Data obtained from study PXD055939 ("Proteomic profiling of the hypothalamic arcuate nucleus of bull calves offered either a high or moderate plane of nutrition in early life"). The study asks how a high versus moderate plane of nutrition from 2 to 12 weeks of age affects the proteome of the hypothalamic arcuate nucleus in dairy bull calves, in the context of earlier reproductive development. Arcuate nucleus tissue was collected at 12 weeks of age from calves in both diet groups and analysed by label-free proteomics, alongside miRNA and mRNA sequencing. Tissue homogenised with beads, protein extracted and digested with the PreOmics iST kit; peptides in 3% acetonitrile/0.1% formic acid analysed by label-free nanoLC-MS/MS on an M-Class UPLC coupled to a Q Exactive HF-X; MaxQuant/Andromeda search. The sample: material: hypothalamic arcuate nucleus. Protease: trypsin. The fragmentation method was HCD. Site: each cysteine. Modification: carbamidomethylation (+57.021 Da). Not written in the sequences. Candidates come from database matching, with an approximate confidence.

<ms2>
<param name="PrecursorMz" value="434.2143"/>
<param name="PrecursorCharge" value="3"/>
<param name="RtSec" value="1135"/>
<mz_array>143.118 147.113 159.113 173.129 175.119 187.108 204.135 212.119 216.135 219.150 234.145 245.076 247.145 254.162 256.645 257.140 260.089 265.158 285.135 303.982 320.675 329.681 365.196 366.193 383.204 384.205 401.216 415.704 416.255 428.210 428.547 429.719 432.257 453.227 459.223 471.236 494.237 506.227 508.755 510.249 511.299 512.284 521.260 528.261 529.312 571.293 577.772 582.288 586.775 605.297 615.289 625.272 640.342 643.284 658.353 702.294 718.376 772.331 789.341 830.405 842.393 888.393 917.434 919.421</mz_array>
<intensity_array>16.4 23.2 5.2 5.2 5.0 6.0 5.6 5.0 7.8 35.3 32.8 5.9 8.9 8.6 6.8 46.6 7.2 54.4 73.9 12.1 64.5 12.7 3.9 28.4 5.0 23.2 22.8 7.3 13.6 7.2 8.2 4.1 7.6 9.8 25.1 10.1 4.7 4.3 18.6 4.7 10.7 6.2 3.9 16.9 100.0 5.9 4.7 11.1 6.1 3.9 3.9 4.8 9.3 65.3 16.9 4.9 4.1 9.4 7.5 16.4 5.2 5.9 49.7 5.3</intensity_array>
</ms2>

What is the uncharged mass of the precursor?
From (m/z − 1.00728) × 3 we get 1299.621 Da.

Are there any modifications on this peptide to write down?
No modification to report.

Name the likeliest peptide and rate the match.
HFVSGDEPREK
Certainty: confident

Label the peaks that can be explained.
ion	m/z
y1	147.113
int(VS-CO)	159.113
int(VS)	187.108
int(FV-CO)	219.150
int(DE)	245.076
int(FV)	247.145
int(PR)	254.162
y4-NH3++	256.645
a2	257.140
int(SGD)	260.089
y4++	265.158
b2	285.135
y5-H2O++	320.675
y5++	329.681
int(EPR-H2O)	365.196
b3-H2O	366.193
int(EPR)	383.204
b3	384.205
y7++	415.704
precursor-H2O+++	428.210
precursor-H2O+++ M+1	428.547
y3	432.257
b4-H2O	453.227
y8++	459.223
b4	471.236
y9++	508.755
b5-H2O	510.249
y4-H2O	511.299
y4-NH3	512.284
b5	528.261
y4	529.312
b10++	577.772
y10++	582.288
a6	615.289
b6-H2O	625.272
y5-H2O	640.342
b6	643.284
y5	658.353
b7	772.331
y7	830.405
y8	917.434

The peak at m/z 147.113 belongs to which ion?
Peak at m/z 147.113, assigned y1: the last residue (K), charge 1+.

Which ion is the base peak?
Peak at m/z 529.312, assigned y4: the last 4 residues (PREK), charge 1+.

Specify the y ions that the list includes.
y1, y3, y4, y5, y7, y8, y9 and y10.

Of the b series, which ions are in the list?
b2, b3, b4, b5, b6, b7 and b10.